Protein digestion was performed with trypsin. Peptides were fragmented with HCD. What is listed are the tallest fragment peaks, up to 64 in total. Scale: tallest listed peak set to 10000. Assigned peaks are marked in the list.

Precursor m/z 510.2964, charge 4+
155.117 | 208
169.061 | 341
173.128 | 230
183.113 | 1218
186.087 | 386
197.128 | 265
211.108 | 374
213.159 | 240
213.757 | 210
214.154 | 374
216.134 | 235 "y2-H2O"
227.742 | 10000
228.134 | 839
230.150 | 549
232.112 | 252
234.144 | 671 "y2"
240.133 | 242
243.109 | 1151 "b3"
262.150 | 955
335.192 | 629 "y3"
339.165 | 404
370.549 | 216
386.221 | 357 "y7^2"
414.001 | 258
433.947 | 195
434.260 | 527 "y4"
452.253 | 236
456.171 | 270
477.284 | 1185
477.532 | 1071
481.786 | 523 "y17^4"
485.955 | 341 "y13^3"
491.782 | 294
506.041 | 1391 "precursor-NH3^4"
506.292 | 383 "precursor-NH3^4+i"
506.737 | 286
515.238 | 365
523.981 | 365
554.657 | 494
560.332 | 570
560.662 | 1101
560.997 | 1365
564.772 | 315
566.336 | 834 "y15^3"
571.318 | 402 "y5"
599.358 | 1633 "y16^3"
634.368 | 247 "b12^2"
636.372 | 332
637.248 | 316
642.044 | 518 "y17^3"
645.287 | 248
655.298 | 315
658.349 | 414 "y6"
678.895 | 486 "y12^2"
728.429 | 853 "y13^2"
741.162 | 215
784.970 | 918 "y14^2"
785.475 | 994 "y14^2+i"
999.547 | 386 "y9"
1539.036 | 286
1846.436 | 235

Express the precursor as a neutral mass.
Mass (neutral) 2037.156 Da, computed as (m/z − 1.00728) × 4.

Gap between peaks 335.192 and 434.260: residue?
Measured gap 99.068 versus residue mass 99.068: a match to valine (V).

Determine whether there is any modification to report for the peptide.
No.

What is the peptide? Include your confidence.
GGQVQIVTKKIDLSHVTSK
Probability: 99%
Could also be: none